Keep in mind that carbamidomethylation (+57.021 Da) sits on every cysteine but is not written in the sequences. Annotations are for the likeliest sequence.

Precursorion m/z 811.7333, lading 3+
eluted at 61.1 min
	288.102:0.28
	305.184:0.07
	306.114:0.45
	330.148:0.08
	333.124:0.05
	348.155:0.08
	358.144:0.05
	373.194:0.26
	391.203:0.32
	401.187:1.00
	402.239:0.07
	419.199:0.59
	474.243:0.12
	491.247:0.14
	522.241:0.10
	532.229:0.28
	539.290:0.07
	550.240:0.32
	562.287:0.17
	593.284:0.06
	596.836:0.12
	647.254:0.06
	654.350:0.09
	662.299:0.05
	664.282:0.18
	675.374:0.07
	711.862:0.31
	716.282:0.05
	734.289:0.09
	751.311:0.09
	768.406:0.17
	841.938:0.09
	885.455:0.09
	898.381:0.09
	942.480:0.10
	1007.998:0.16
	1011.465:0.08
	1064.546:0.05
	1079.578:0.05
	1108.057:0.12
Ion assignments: 305.184 (y3 +SAK); 491.247 (y5 +GE); 562.287 (y6 +A); 675.374 (y7 +L); 402.239 (y8(2+) +K); 1079.578 (y10 +FE); 596.836 (y11(2+) +I); 654.350 (y12(2+) +D); 711.862 (y13(2+) +N[Deamidated]); 768.406 (y14(2+) +I); 841.938 (y15(2+) +F); 885.455 (y16(2+) +S); 942.480 (y17(2+) +N); 1007.998 (y18(2+) +M); 1064.546 (y19(2+) +I); 1108.057 (y20(2+) +S); 306.114 (b3 +AM[Oxidation]S); 419.199 (b4 +I); 550.240 (b5 +M); 664.282 (b6 +N); 751.311 (b7 +S); 898.381 (b8 +F); 1011.465 (b9 +I); 288.102 (b3-H2O); 401.187 (b4-H2O); 532.229 (b5-H2O); 647.254 (b6-NH3); 734.289 (b7-NH3); 391.203 (a4); 522.241 (a5); 333.124 (internal-MNS)
Putative peptide: AM[Oxidation]SIMNSFIN[Deamidated]DIFEKLAGESAK (confidence 99%)
Elemental formula: C106H169N25O36S2
Theoretical neutral mass: 2432.1603 Da
Intensity explained: 88%
Cleavages seen: 16 of 21
Observed mass: 2432.178 Da

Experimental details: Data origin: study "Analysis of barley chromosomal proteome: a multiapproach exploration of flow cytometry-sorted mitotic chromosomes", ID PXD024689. Species: Hordeum vulgare. Sample details: strain: Morex. Digestion was done with trypsin. Mass spectrometer used: maXis.